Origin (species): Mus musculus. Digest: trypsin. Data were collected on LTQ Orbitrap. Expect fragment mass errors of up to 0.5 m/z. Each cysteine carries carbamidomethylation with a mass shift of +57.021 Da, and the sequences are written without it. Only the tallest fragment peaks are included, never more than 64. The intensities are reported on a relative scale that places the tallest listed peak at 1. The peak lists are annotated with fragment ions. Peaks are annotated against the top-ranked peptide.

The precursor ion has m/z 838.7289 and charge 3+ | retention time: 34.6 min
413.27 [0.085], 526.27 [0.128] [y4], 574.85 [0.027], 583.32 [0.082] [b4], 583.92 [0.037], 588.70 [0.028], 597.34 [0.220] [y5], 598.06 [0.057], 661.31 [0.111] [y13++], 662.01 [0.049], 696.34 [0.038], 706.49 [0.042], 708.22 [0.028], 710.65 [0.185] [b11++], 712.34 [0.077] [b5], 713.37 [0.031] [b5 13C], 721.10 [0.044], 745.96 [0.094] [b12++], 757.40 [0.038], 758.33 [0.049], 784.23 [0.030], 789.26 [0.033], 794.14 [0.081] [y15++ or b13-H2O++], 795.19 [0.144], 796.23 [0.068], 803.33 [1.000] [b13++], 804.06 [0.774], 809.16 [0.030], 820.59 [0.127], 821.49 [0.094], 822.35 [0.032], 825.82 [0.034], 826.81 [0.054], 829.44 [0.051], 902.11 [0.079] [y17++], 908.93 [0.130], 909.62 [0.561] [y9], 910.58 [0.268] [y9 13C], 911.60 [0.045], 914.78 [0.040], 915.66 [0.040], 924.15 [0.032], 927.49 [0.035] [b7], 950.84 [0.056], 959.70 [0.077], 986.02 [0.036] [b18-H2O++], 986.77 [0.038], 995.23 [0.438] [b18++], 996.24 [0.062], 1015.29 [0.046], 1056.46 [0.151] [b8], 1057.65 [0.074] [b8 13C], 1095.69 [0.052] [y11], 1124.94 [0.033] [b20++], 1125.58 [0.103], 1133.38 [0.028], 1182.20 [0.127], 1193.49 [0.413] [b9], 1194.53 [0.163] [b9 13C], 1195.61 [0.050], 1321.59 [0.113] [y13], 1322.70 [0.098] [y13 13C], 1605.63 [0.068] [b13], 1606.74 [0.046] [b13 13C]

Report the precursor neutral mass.
The neutral mass is 2513.165 Da, from (m/z − 1.00728) × 3.

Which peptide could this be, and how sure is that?
YCR(+6.02)PESQEHPEADPGSAAPYLK(+6.02) [99%]